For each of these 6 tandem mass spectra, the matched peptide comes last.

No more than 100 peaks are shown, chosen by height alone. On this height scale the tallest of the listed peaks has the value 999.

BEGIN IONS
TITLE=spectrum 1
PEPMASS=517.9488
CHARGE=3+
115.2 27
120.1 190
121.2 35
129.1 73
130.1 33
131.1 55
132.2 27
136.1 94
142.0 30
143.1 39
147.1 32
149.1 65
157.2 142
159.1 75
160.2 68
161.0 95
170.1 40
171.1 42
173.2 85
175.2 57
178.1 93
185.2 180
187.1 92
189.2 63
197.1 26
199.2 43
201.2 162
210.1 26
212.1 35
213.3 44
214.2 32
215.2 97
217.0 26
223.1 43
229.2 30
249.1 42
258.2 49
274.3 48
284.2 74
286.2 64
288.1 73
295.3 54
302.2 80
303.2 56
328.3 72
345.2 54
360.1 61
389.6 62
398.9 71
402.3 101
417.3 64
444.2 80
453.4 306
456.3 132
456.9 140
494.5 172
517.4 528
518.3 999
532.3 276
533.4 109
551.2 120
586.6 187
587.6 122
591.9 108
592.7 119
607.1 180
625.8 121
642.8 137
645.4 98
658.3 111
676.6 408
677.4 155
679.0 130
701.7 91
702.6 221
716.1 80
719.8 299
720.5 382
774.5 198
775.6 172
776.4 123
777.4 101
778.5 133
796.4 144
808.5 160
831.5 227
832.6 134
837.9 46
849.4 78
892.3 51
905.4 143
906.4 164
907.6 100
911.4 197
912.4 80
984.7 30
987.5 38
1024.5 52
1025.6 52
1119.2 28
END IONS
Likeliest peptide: LSTLILHGGGTVC[+125.0477]R
Confidence: probable, 90%
Fragment matches: y1 = 175.2 | y7 = 774.5 | y8 = 911.4 | y8²⁺ = 456.3 | y9 = 1024.5 | y11²⁺ = 625.8 | y12²⁺ = 676.6 | y13²⁺ = 719.8 | b2 = 201.2 | b3 = 302.2 | b7 = 778.5 | y1-H2O = 157.2 | b3-H2O = 284.2 | a2 = 173.2 | a3 = 274.3 | y8 iso1 = 912.4

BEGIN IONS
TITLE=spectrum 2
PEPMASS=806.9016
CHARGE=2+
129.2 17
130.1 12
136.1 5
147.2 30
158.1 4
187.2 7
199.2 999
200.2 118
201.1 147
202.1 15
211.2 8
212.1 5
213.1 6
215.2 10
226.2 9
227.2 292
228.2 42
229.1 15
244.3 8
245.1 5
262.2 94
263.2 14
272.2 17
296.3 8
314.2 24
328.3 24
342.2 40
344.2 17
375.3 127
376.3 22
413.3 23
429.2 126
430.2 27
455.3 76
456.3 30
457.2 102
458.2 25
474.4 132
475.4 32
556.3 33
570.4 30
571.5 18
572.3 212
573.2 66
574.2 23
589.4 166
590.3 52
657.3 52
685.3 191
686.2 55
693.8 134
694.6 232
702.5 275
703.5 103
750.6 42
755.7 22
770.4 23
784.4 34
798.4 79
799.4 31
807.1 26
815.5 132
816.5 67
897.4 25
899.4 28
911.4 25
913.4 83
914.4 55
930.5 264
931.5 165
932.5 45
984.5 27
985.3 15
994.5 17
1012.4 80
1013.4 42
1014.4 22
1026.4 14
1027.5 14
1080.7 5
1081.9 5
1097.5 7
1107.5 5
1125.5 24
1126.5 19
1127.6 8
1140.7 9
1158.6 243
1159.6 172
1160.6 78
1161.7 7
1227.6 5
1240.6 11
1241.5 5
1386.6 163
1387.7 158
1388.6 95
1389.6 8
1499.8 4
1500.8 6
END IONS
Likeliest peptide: LIC[+125.0477]C[+125.0477]DILDVLDK
Confidence: probable, 90%
Fragment matches: y1 = 147.2 | y2 = 262.2 | y3 = 375.3 | y4 = 474.4 | y5 = 589.4 | y6 = 702.5 | y7 = 815.5 | y8 = 930.5 | y9 = 1158.6 | y10 = 1386.6 | y10²⁺ = 693.8 | y11²⁺ = 750.6 | b2 = 227.2 | b3 = 455.3 | b5 = 798.4 | b6 = 911.4 | y5-NH3 = 572.3 | a2 = 199.2 | a5 = 770.4 | y3 iso1 = 376.3 | y4 iso1 = 475.4 | y5-NH3 iso1 = 573.2 | y5 iso1 = 590.3 | y6 iso1 = 703.5 | b5 iso1 = 799.4 | y7 iso1 = 816.5 | y8 iso1 = 931.5 | y9 iso1 = 1159.6 | y10 iso1 = 1387.7

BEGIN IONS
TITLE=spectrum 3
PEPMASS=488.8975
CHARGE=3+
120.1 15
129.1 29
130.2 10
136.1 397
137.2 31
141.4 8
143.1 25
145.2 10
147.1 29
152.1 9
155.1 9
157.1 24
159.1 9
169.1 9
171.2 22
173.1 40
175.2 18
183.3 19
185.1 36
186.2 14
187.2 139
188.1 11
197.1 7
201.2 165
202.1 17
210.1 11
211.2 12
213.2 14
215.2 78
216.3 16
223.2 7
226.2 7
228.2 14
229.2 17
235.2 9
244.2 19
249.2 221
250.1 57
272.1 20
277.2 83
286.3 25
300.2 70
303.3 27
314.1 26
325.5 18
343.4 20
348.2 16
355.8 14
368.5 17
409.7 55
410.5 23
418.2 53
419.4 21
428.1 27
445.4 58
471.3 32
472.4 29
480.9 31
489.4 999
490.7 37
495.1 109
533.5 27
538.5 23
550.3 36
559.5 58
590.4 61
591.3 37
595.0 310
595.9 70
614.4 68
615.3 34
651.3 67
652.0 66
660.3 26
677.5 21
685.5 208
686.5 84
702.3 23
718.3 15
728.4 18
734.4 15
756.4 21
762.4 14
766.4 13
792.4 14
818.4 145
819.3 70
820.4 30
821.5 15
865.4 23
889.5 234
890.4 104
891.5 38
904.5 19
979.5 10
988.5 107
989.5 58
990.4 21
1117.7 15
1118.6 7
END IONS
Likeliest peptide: YLAEVAC[+125.0477]GDDRK
Confidence: probable, 90%
Fragment matches: y1 = 147.1 | y2 = 303.3 | y3 = 418.2 | y5 = 590.4 | y6 = 818.4 | y6²⁺ = 409.7 | y7 = 889.5 | y7²⁺ = 445.4 | y8 = 988.5 | y8²⁺ = 495.1 | y9 = 1117.7 | y9²⁺ = 559.5 | y10²⁺ = 595.0 | b2 = 277.2 | b3 = 348.2 | y1-H2O = 129.1 | y2-NH3 = 286.3 | y9-H2O²⁺ = 550.3 | a2 = 249.2 | imm. Y = 136.1 | y6 iso1 = 819.3 | y7 iso1 = 890.4 | y8 iso1 = 989.5 | y9 iso1 = 1118.6

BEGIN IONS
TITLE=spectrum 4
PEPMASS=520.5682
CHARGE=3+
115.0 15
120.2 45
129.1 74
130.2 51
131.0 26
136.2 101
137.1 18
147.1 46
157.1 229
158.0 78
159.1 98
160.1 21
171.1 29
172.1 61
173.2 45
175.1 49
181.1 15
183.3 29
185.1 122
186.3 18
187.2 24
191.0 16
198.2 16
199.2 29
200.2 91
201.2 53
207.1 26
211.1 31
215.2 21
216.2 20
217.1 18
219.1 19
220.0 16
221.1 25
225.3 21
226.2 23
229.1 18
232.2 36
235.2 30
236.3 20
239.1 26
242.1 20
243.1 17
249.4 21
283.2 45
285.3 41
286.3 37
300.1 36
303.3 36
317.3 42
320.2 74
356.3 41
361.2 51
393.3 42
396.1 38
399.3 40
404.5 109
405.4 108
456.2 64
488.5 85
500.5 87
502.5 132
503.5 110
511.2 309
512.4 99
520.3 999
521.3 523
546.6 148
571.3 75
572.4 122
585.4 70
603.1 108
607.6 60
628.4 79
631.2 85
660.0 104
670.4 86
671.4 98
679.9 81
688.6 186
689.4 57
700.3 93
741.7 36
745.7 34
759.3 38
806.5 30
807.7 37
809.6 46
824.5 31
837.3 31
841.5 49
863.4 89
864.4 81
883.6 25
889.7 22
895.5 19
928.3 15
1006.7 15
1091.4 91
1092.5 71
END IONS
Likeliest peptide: ALGNIC[+125.0477]YDSHEGR
Confidence: probable, 90%
Fragment matches: y1 = 175.1 | y2 = 232.2 | y3 = 361.2 | y3²⁺ = 181.1 | y5 = 585.4 | y6 = 700.3 | y7 = 863.4 | y8 = 1091.4 | y8²⁺ = 546.6 | y9²⁺ = 603.1 | y10²⁺ = 660.0 | y11²⁺ = 688.6 | b2 = 185.1 | b3 = 242.1 | b4 = 356.3 | b8²⁺ = 488.5 | y2-NH3 = 215.2 | a2 or y1-H2O = 157.1 | imm. Y = 136.2 | y8 iso1 = 1092.5

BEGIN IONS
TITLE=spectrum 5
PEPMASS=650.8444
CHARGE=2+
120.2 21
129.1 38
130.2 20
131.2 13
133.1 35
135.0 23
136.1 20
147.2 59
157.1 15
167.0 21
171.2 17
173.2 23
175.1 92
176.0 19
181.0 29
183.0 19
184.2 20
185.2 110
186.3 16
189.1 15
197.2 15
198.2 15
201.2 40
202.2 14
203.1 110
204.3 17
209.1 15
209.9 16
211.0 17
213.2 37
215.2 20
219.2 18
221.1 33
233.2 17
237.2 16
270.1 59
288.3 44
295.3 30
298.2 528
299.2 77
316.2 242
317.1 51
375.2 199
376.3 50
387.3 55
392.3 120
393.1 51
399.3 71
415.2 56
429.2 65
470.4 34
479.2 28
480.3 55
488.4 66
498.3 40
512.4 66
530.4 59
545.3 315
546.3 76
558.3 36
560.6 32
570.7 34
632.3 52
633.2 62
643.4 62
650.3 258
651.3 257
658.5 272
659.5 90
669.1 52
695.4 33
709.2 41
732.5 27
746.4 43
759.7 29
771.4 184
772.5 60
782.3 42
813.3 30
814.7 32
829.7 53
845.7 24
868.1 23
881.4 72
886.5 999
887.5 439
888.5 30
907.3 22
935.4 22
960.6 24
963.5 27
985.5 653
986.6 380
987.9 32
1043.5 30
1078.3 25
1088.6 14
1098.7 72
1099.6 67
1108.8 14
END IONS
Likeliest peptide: DSLVDIIGIC[+125.0477]K
Confidence: probable, 90%
Fragment matches: y1 = 147.2 | y2 = 375.2 | y3 = 488.4 | y4 = 545.3 | y5 = 658.5 | y6 = 771.4 | y7 = 886.5 | y8 = 985.5 | y9 = 1098.7 | b2 = 203.1 | b3 = 316.2 | b4 = 415.2 | b5 = 530.4 | b6 = 643.4 | y1-H2O = 129.1 | b2-H2O = 185.2 | b3-H2O = 298.2 | b5-H2O = 512.4 | a2 = 175.1 | a4 = 387.3 | y2 iso1 = 376.3 | y4 iso1 = 546.3 | y5 iso1 = 659.5 | y6 iso1 = 772.5 | y7 iso1 = 887.5 | y8 iso1 = 986.6

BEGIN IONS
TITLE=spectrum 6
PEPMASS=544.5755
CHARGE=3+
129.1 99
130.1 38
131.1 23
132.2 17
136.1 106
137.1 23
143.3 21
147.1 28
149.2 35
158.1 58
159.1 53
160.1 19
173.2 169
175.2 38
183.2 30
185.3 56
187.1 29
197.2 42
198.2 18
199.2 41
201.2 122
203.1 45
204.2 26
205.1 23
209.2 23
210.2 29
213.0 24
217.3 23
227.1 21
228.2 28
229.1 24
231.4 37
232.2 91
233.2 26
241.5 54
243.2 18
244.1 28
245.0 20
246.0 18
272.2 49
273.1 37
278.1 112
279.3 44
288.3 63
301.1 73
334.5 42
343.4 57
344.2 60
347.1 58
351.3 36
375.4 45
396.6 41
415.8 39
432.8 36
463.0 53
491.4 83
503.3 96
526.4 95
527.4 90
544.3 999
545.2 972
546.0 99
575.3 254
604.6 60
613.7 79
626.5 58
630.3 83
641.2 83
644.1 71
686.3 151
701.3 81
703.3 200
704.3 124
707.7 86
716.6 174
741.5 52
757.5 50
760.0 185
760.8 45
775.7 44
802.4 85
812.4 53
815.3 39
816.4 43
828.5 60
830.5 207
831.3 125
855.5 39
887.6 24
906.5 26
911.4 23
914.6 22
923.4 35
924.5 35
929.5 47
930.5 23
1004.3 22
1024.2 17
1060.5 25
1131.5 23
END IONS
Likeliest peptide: TVYHAEEVQC[+125.0477]DGR
Confidence: probable, 90%
Fragment matches: y1 = 175.2 | y2 = 232.2 | y3 = 347.1 | y4 = 575.3 | y4²⁺ = 288.3 | y5 = 703.3 | y6 = 802.4 | y8 = 1060.5 | y9 = 1131.5 | y11²⁺ = 716.6 | b2 = 201.2 | b6 = 701.3 | b6²⁺ = 351.3 | b7 = 830.5 | b7²⁺ = 415.8 | b8 = 929.5 | y1-NH3 = 158.1 | b8-H2O = 911.4 | a2 = 173.2 | imm. Y = 136.1 | b7 iso1 = 831.3 | b8 iso1 = 930.5

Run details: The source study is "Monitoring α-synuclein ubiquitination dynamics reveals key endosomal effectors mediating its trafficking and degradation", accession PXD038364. Sample species: Homo sapiens. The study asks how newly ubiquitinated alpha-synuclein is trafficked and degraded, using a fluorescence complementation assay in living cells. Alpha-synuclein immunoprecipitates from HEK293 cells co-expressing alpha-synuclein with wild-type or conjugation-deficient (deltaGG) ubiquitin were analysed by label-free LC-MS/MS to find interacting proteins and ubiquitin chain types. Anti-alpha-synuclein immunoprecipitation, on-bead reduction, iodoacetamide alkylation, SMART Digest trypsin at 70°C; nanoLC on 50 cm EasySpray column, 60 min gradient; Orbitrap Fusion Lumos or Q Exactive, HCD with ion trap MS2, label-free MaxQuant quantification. The protease here was trypsin. Fragment masses are of low resolution, good to about 0.5 m/z.